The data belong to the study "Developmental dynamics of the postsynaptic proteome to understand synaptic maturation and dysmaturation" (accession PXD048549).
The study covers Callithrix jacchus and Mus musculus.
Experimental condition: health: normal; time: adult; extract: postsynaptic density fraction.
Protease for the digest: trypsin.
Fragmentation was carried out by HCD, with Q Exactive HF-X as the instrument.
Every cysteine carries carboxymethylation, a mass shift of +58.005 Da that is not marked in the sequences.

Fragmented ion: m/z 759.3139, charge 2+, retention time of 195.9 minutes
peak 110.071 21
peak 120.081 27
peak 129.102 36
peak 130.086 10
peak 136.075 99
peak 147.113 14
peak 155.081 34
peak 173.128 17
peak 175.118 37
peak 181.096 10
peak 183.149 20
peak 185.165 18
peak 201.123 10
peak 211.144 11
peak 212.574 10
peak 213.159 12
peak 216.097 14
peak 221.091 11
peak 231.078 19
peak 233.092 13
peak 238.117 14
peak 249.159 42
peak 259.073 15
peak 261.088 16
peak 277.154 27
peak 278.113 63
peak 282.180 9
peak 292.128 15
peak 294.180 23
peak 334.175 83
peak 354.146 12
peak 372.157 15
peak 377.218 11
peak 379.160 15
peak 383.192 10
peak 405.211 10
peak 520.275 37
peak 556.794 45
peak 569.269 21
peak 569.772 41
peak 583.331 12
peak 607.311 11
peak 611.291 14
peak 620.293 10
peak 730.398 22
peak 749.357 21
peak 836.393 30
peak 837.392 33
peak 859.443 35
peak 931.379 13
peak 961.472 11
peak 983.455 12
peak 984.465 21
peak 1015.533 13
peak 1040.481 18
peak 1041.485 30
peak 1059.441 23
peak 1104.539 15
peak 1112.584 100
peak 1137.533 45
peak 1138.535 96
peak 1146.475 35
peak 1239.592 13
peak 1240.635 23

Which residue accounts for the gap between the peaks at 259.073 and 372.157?
They sit 113.084 apart, and that matches leucine or isoleucine (L/I) (residue mass 113.084).

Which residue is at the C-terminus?
It is lysine (K).

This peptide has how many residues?
It contains 13 residues.

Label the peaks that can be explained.
147.113: y1 +K
294.180: y2 +F
520.275: y4 +PE
607.311: y5 +S
931.379: y7 +CY
1059.441: y9 +GA
1146.475: y10 +S
259.073: b2 +CP
372.157: b3 +L
129.102: y1-H2O
130.086: y1-NH3
277.154: y2-NH3
405.211: y3-H2O
354.146: b3-H2O
231.078: a2
216.097: int SGA
120.081: imm F
136.075: imm Y

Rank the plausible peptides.
1) CPLSGACYSPEFK: 0.90

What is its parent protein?
Coatomer subunit alpha (Copa, Q8CIE6, Mus musculus), residues 1185 to 1197; number of other genes with the same peptide: 1.

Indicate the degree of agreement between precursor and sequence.
Calculated m/z 759.3180 implies an error of -5.4 ppm.

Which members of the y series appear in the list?
y1, y2, y4, y5, y7, y9 and y10.